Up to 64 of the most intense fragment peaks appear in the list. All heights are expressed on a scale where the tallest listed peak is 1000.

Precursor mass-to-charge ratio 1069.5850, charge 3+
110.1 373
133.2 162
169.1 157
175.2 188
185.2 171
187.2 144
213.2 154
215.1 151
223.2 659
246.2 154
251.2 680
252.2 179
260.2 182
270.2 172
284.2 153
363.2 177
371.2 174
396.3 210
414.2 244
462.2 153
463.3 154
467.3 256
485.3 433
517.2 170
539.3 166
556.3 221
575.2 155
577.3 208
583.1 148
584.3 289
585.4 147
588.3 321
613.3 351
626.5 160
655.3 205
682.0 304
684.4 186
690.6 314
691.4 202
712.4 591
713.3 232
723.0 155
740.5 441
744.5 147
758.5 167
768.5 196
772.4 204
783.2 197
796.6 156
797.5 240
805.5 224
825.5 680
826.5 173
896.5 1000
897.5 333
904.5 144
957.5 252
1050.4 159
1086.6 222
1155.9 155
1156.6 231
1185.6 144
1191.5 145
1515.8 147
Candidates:
* HIYAQVIAPNGSEVLVAASTVEK(+57.02)AIAEQLK (0.90)
PTMs: carbamidomethylation on K23
Mass error: -0.5 ppm
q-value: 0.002
Observed mass: 3205.733 Da
Residues the ladder does not order: H1-I2, P9-G11, A18-T20, A24-I25, E27-Q28, L29-K30
Labelled peaks:
110.1 373 [imm(H)]
133.2 162 [?]
169.1 157 [?]
175.2 188 [?]
185.2 171 [?]
187.2 144 [?]
213.2 154 [?]
215.1 151 [?]
223.2 659 [a2]
246.2 154 [?]
251.2 680 [b2]
252.2 179 [?]
260.2 182 [y2]
270.2 172 [?]
284.2 153 [?]
363.2 177 [?]
371.2 174 [y3-NH3]
396.3 210 [?]
414.2 244 [b3]
462.2 153 [?]
463.3 154 [?]
467.3 256 [b4-H2O]
485.3 433 [b4]
517.2 170 [y4]
539.3 166 [y15 3+]
556.3 221 [?]
575.2 155 [?]
577.3 208 [?]
583.1 148 [b11 2+]
584.3 289 [?]
585.4 147 [?]
588.3 321 [y5]
613.3 351 [b5]
626.5 160 [b12 2+]
655.3 205 [?]
682.0 304 [y19 3+]
684.4 186 [y6-NH3 or a6]
690.6 314 [b13 2+]
691.4 202 [?]
712.4 591 [b6]
713.3 232 [b6 isotope]
723.0 155 [y13 2+]
740.5 441 [b14 2+]
744.5 147 [?]
758.5 167 [y14 2+]
768.5 196 [?]
772.4 204 [y7]
783.2 197 [?]
796.6 156 [?]
797.5 240 [?]
805.5 224 [?]
825.5 680 [b7]
826.5 173 [b7 isotope]
896.5 1000 [b8]
897.5 333 [b8 isotope]
904.5 144 [?]
957.5 252 [y8]
1050.4 159 [?]
1086.6 222 [y9]
1155.9 155 [?]
1156.6 231 [y22 2+]
1185.6 144 [y10]
1191.5 145 [y23 2+]
1515.8 147 [y14]

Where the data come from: Origin (species): Salmonella phage SPN3US. Sample conditions: material: cells; medium: M9CA medium with glucose. The digestion used trypsin. Note that the instrument was Orbitrap Fusion Lumos. Low-resolution MS/MS; allow 0.5 m/z on fragment masses.